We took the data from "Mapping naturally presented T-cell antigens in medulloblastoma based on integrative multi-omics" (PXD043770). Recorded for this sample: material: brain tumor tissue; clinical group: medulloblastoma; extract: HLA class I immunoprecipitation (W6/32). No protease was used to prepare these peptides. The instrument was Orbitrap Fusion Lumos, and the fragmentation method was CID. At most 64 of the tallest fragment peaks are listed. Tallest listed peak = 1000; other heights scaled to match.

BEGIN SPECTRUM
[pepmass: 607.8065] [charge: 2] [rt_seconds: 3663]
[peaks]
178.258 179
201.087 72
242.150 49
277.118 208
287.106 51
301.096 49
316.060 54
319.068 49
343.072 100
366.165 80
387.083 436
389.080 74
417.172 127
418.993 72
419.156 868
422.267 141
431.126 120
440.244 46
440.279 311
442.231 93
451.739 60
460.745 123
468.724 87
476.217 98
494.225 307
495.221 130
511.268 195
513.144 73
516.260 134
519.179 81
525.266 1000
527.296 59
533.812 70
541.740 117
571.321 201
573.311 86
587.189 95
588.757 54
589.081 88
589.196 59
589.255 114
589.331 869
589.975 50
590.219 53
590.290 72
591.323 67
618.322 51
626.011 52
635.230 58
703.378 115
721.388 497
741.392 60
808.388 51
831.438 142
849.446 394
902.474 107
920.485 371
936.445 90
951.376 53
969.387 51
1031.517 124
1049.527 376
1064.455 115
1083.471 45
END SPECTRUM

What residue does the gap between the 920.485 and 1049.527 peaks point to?
The two peaks differ by 129.042; this matches glutamate (E), residue mass 129.043.

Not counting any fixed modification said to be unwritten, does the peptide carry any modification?
No.

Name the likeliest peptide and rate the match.
EEHVIIQAEF
Certainty: secure, 99%

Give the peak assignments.
| m/z | ion |
|---|---|
| 525.266 | b9++ |
| 721.388 | b6+ |
| 849.446 | b7+ |
| 1049.527 | b9+ |
| 920.485 | b8+ |
| 494.225 | y4+ |
| 277.118 | y2-H2O+ |
| 831.438 | b7-H2O+ |
| 516.260 | b9-H2O++ |
| 495.221 | b4+ |
| 1031.517 | b9-H2O+ |
| 460.745 | b8++ |
| 703.378 | b6-H2O+ |
| 902.474 | b8-H2O+ |
| 476.217 | y4-H2O+ |
| 442.231 | internal IQAE |
| 366.165 | y3+ |
| 590.290 | b5-H2O+ |
| 201.087 | internal AE |
| 451.739 | b8-H2O++ |
| 242.150 | internal IQ |

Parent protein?
HLA class II histocompatibility antigen, DR alpha chain (HLA-DRA, P01903), residues 28 to 37.

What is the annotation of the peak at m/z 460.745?
The peak at m/z 460.745 is b8++: the first 8 residues (EEHVIIQA), charge 2+.